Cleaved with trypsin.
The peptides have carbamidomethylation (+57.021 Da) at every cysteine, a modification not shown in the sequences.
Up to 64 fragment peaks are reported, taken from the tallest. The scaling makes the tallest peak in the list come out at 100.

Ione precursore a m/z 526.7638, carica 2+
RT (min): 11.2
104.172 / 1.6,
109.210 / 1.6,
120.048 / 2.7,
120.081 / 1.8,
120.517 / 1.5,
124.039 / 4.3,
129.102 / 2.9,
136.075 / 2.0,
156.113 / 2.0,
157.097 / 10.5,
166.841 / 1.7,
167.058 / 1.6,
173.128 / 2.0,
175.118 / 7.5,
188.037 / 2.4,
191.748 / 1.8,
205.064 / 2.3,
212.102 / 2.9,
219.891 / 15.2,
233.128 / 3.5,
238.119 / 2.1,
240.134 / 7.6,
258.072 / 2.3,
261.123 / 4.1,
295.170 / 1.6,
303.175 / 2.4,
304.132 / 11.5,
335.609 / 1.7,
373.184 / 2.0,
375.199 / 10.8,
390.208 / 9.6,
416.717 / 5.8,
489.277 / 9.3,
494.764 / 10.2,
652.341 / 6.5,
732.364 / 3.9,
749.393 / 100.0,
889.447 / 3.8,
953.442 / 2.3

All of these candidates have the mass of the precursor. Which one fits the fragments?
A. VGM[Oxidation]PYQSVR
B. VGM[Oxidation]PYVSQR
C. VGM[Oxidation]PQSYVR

B: VGM[Oxidation]PYVSQR.

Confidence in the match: 99%
Peak assignments:
175.118: y1
303.175: y2
390.208: y3
489.277: y4
652.341: y5
749.393: y6
375.199: y6(2+)
953.442: y8
157.097: b2
304.132: b3
373.184: y3-NH3
732.364: y6-NH3
889.447: y8-CH4SO
240.134: b3-CH4SO
129.102: a2
494.764: parent-CH4SO(2+)
205.064: internal-GM[Oxidation]
233.128: internal-PY-CO
261.123: internal-PY
136.075: imm Y